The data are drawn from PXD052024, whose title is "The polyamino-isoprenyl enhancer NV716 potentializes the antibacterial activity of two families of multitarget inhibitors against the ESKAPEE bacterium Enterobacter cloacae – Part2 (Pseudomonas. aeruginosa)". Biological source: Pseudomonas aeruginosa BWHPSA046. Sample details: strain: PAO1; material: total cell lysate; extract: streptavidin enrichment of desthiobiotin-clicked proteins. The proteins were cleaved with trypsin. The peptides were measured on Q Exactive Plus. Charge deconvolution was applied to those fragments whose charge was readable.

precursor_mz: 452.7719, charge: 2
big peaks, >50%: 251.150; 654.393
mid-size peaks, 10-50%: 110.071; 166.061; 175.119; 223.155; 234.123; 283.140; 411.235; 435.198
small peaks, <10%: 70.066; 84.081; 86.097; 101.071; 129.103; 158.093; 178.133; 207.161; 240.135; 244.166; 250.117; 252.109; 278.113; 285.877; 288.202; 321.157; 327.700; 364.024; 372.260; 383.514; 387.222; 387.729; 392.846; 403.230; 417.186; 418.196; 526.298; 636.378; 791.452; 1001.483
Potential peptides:
- LHPGQKPK, probability 0.95
Precursor error: +0.2 ppm
Explained intensity: 66%
Bonds covered: 4 of 7
Protein match: Pyruvate dehydrogenase E1 component (aceE, Q59637)
Protein's organism: Pseudomonas aeruginosa
Order not shown by the fragments: P3-Q5, P7-K8
Peaks accounted for: [(70.066, "immonium P"), (84.081, "immonium K-17"), (86.097, "immonium L/I"), (101.071, "immonium Q"), (110.071, "immonium H"), (129.103, "y_1-18"), (223.155, "a_2"), (244.166, "y_2"), (251.150, "b_2"), (283.140, "int. PGQ"), (327.700, "y_6^2+"), (372.260, "y_3"), (411.235, "int. PGQK"), (654.393, "y_6"), (791.452, "y_7")]